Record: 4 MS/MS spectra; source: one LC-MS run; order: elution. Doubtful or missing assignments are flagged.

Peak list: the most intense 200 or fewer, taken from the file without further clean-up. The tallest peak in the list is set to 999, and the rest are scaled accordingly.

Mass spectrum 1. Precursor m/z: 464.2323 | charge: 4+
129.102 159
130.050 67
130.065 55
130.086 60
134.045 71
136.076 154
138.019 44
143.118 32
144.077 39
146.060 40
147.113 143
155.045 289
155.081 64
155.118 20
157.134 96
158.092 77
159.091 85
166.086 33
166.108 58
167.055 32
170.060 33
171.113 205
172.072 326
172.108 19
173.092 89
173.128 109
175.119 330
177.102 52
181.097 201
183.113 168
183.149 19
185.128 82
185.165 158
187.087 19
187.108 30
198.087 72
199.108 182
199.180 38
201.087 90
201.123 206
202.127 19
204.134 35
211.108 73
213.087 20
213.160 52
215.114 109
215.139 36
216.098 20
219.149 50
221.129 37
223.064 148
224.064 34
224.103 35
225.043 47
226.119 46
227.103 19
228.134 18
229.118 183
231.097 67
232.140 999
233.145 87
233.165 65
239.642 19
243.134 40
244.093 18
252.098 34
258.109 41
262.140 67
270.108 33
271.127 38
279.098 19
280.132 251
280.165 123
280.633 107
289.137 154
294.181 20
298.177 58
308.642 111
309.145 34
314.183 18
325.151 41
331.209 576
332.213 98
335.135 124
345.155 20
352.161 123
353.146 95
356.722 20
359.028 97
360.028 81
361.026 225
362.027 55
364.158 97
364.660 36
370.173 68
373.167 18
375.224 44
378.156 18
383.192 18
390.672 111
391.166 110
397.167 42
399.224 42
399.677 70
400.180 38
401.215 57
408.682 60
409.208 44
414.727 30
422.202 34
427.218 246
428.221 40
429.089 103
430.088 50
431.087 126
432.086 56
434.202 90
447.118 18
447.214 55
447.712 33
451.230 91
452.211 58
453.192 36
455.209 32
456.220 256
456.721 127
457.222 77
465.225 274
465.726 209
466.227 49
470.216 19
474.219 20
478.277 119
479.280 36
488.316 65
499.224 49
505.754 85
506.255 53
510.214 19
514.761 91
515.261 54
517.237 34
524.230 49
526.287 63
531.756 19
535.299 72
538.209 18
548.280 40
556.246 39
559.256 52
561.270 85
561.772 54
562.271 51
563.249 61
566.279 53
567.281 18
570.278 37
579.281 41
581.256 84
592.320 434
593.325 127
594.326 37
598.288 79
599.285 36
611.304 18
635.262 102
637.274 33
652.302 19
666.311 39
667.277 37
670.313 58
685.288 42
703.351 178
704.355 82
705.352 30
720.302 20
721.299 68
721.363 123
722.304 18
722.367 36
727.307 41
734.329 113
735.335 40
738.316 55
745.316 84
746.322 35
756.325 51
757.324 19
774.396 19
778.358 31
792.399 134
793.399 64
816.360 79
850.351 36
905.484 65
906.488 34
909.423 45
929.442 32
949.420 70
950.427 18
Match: GNPTVEVEVIAEGGFVGR with an aluminium ion in place of three protons (+23.958 Da) (unlocalised) (90%)
Source protein: Enolase (eno, A3DBQ5)
Identified fragments:
144.077  a2
155.045  b2-NH3
157.134  internal IA-CO
158.092  y1-NH3
166.108  y3²⁺
171.113  internal PT-CO
172.072  b2
173.128  internal TV-CO
175.119  y1
181.097  internal PT-H2O
183.113  internal TV-H2O
185.128  internal IA
185.165  internal VI-CO
199.108  internal PT
201.123  internal TV
202.127  internal TV M+1
211.108  internal VE-H2O
213.160  internal VI
215.114  y2-NH3
225.043  internal AE[Cation:Al]
229.118  internal VE
232.140  y2
233.145  y2 M+1
239.642  y4²⁺
252.098  b3-NH3
280.165  internal PTV-H2O
298.177  internal PTV
314.183  y3-NH3
331.209  y3
332.213  y3 M+1
352.161  b4-H2O
353.146  b4-NH3
364.158  y7-H2O²⁺
364.660  y7-H2O²⁺ M+1
370.173  b4
373.167  y7²⁺
399.677  y8-H2O²⁺
400.180  y8-H2O²⁺ M+1
408.682  y8²⁺
427.218  internal PTVE
428.221  internal PTVE M+1
451.230  b5-H2O
452.211  b5-NH3
456.220  y9-H2O²⁺
456.721  y9-H2O²⁺ M+1
457.222  y9-H2O²⁺ M+2
478.277  y4
479.280  y4 M+1
505.754  y10-H2O²⁺
506.255  y10-H2O²⁺ M+1
514.761  y10²⁺
515.261  y10²⁺ M+1
526.287  internal PTVEV
535.299  y5
570.278  y11-H2O²⁺
579.281  y11²⁺
581.256  b6-NH3
592.320  y6
593.325  y6 M+1
594.326  y6 M+2
598.288  b6
727.307  y7-H2O
745.316  y7
746.322  y7 M+1
816.360  y8
929.442  y9

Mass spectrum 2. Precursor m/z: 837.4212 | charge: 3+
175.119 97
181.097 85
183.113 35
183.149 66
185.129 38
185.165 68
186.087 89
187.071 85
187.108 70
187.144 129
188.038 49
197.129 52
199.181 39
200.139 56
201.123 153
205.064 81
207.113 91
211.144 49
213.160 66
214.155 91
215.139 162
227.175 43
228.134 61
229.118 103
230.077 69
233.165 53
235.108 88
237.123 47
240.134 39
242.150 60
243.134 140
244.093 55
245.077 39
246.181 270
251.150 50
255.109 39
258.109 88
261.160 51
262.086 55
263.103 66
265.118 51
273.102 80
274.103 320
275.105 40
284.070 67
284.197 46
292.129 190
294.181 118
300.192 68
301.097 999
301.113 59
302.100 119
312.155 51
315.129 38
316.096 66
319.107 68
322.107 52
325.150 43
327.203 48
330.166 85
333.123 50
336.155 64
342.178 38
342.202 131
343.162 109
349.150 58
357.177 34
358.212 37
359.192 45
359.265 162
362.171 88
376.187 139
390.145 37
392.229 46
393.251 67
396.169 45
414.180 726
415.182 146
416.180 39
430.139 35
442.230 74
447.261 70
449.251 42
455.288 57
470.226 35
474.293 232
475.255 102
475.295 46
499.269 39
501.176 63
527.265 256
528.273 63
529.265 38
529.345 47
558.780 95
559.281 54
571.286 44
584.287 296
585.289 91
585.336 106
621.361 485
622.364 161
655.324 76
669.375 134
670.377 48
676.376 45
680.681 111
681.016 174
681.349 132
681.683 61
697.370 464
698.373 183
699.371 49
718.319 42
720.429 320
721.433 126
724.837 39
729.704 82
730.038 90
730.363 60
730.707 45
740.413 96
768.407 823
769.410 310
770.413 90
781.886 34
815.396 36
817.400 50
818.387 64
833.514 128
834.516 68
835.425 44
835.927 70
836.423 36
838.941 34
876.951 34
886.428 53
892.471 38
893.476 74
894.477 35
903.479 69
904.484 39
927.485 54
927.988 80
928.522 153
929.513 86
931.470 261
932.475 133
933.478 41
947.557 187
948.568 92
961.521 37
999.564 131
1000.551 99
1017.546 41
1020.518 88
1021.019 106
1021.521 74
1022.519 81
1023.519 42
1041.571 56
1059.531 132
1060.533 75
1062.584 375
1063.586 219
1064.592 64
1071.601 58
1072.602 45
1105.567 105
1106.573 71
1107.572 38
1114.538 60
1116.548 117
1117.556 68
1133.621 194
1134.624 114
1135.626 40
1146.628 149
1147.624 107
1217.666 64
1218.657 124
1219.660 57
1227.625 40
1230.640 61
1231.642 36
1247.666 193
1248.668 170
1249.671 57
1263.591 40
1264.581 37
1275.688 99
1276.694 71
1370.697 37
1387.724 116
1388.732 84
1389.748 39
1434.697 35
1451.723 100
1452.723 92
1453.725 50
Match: M[Dioxidation]HLLGLAYQGM[Oxidation]NADNLVFDLVK (85%)
Source protein: Methyl-coenzyme M reductase I subunit beta (mcrB, O27236)
Identified fragments:
185.129  internal LA
185.165  internal LV-CO
186.087  internal QG
187.071  internal AD
199.181  internal LL-CO
200.139  internal NL-CO
201.123  internal DL-CO
205.064  internal GM[Oxidation]
207.113  internal AY-CO
213.160  internal LV
227.175  internal LL
228.134  internal NL
229.118  internal DL
230.077  internal DN
235.108  internal AY
242.150  internal GLA
246.181  y2
251.150  internal HL
262.086  internal M[Oxidation]N
263.103  internal FD
273.102  a2
284.197  internal LLG
292.129  internal YQ
301.097  b2
301.113  internal NAD
302.100  b2 M+1
319.107  internal GM[Oxidation]N
327.203  internal NLV
333.123  internal QGM[Oxidation]
343.162  internal DNL
349.150  internal YQG
359.265  y3
362.171  internal VFD
376.187  internal FDL
390.145  internal GM[Oxidation]NA
396.169  b3-H2O
414.180  b3
415.182  b3 M+1
442.230  internal DNLV
474.293  y4
475.255  internal LVFD
475.295  y4 M+1
499.269  a4
527.265  b4
528.273  b4 M+1
558.780  b10²⁺
559.281  b10²⁺ M+1
584.287  b5
585.289  b5 M+1
621.361  y5
622.364  y5 M+1
669.375  a6
670.377  a6 M+1
697.370  b6
698.373  b6 M+1
699.371  b6 M+2
720.429  y6
721.433  y6 M+1
724.837  b13²⁺
740.413  a7
768.407  b7
769.410  b7 M+1
770.413  b7 M+2
781.886  y14-NH3²⁺
833.514  y7
834.516  y7 M+1
903.479  a8
904.484  a8 M+1
931.470  b8
932.475  b8 M+1
933.478  b8 M+2
947.557  y8
1059.531  b9
1060.533  b9 M+1
1062.584  y9
1063.586  y9 M+1
1064.592  y9 M+2
1116.548  b10
1117.556  b10 M+1
1133.621  y10
1134.624  y10 M+1
1135.626  y10 M+2
1230.640  y11-NH3
1231.642  y11-NH3 M+1
1247.666  y11
1248.668  y11 M+1
1249.671  y11 M+2
1263.591  b11
1387.724  y13-CH4SO
1388.732  y13-CH4SO M+1
1389.748  y13-CH4SO M+2
1434.697  y13-NH3
1451.723  y13
1452.723  y13 M+1
1453.725  y13 M+2

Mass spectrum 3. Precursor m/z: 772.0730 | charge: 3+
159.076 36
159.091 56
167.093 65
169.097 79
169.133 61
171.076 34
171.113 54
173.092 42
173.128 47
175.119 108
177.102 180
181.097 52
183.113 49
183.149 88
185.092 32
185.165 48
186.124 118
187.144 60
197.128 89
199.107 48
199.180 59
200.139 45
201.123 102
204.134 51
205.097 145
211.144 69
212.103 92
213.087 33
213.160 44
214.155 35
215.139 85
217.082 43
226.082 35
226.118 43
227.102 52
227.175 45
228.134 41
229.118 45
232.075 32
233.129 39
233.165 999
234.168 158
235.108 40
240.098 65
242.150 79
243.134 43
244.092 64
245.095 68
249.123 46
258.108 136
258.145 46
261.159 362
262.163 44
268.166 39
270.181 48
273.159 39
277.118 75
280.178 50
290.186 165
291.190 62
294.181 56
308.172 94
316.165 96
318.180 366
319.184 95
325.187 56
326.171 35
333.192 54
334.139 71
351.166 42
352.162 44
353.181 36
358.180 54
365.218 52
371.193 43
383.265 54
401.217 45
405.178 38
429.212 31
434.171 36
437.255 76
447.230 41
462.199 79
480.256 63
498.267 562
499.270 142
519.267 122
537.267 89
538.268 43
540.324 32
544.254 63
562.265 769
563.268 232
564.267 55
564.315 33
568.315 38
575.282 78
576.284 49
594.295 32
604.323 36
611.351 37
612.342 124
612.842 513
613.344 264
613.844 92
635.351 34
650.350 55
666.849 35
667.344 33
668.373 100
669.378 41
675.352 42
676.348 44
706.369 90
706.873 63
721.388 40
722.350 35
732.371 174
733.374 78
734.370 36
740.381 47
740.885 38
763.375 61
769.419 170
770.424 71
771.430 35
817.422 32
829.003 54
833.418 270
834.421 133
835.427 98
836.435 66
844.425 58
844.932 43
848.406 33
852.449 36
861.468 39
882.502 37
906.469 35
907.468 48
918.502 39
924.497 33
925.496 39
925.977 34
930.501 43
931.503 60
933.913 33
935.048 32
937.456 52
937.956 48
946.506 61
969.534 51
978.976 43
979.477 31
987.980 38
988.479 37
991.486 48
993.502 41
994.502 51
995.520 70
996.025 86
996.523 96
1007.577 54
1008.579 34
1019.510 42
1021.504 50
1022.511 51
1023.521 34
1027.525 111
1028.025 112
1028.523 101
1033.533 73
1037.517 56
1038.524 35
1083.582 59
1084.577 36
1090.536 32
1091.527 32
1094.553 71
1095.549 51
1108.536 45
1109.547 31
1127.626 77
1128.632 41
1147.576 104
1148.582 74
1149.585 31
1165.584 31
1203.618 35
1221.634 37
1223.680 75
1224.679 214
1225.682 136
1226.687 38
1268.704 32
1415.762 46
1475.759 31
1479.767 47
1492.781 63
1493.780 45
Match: FLGFEQIFK[Carbamidomethyl]NSLTGLPM[Oxidation]GGGK (70%)
Identified fragments:
186.124  y2-H2O
204.134  y2
233.165  a2
234.168  a2 M+1
261.159  b2
262.163  b2 M+1
268.166  internal GLP
290.186  a3
291.190  a3 M+1
318.180  b3
319.184  b3 M+1
334.139  internal GFE
353.181  internal EQI-H2O
358.180  y8-NH3²⁺
371.193  internal EQI
401.217  y5-CH4SO
405.178  internal FEQ
462.199  internal GFEQ
498.267  y6-CH4SO
499.270  y6-CH4SO M+1
562.265  y6
563.268  y6 M+1
564.267  y6 M+2
594.295  b5
611.351  y7-CH4SO
666.849  y13²⁺
668.373  y8-CH4SO
669.378  y8-CH4SO M+1
675.352  y7
722.350  b6
732.371  y8
733.374  y8 M+1
734.370  y8 M+2
740.381  y14²⁺
740.885  y14²⁺ M+1
769.419  y9-CH4SO
770.424  y9-CH4SO M+1
771.430  y9-CH4SO M+2
817.422  b7-H2O
833.418  y9
834.421  y9 M+1
835.427  y9 M+2
836.435  y9 M+3
852.449  y16-NH3²⁺
882.502  y10-CH4SO
925.496  b16²⁺
946.506  y10
969.534  y11-CH4SO
1027.525  b18²⁺
1028.025  b18²⁺ M+1
1028.523  b18²⁺ M+2
1033.533  y11
1083.582  y12-CH4SO
1084.577  y12-CH4SO M+1
1147.576  y12
1148.582  y12 M+1
1149.585  y12 M+2
1415.762  y14-CH4SO
1479.767  y14

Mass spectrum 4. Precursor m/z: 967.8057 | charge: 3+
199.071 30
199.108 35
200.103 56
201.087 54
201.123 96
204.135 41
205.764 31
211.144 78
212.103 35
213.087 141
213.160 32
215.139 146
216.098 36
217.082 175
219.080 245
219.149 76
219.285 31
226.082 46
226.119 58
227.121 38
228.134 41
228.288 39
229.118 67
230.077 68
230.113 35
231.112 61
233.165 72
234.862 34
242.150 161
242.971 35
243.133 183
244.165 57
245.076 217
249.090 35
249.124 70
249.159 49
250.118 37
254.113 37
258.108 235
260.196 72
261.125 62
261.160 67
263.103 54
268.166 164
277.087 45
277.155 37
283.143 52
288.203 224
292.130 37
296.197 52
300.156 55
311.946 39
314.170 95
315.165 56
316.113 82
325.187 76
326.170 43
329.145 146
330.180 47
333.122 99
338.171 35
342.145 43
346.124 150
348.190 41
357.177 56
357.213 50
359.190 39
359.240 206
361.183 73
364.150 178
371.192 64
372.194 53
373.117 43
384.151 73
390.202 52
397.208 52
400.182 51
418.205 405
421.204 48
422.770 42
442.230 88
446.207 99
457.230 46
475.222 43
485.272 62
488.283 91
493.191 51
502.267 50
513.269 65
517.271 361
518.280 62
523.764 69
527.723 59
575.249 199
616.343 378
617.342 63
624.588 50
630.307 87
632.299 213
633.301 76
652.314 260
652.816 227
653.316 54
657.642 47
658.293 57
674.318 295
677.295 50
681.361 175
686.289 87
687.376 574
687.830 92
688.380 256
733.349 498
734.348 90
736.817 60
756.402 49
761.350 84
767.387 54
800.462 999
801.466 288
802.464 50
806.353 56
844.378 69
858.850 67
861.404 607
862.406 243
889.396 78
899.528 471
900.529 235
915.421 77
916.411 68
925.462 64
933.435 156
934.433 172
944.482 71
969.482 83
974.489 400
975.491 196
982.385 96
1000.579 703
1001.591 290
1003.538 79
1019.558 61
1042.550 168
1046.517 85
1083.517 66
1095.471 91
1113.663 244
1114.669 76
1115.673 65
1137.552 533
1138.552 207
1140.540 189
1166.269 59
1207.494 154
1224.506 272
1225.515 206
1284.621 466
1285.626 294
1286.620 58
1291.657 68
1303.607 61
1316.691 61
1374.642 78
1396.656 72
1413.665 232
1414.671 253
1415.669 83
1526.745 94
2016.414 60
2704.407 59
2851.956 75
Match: M[Oxidation]ANIEVSTAIQEALEFYLQTDVGGER as its M+1 isotope (99%)
Source protein: Phenylalanine and histidine ammonia-lyase (COPRO5265_0906, B5Y8Z0)
Identified fragments:
219.080  b2
314.170  internal EAL
329.145  internal QEA
333.122  b3
357.177  internal NIE
359.190  internal VSTA
361.183  y3
371.192  internal IQE
372.194  internal LEF-H2O
390.202  internal LEF
418.205  y4
442.230  internal AIQE
446.207  b4
517.271  y5
575.249  b5
632.299  y6
633.301  y6 M+1
674.318  b6
733.349  y7
734.348  y7 M+1
761.350  b7
861.404  y8
862.406  y8 M+1
915.421  b9-H2O
916.411  b9-NH3
933.435  b9
934.433  b9 M+1
974.489  y9
975.491  y9 M+1
1046.517  b10
1137.552  y10
1138.552  y10 M+1
1284.621  y11
1285.626  y11 M+1
1286.620  y11 M+2
1303.607  b12
1413.665  y12
1414.671  y12 M+1
1415.669  y12 M+2
1526.745  y13

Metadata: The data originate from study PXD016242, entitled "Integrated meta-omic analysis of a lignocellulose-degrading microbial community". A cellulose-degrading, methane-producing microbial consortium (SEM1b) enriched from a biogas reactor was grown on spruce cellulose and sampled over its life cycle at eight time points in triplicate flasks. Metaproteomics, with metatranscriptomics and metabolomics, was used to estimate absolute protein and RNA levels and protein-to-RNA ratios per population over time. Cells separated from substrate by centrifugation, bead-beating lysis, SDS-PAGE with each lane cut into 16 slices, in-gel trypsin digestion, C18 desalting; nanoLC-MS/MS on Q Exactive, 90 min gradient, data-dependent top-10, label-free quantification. Sample details: organism: SEM1b microbial consortium (Ruminiclostridium thermocellum, Coprothermobacter proteolyticus, Methanothermobacter thermautotrophicus and others); material: cells from culture; medium: spruce cellulose medium; time: 23 h. The proteins underwent trypsin digestion. Spectra were recorded on Q Exactive using HCD fragmentation.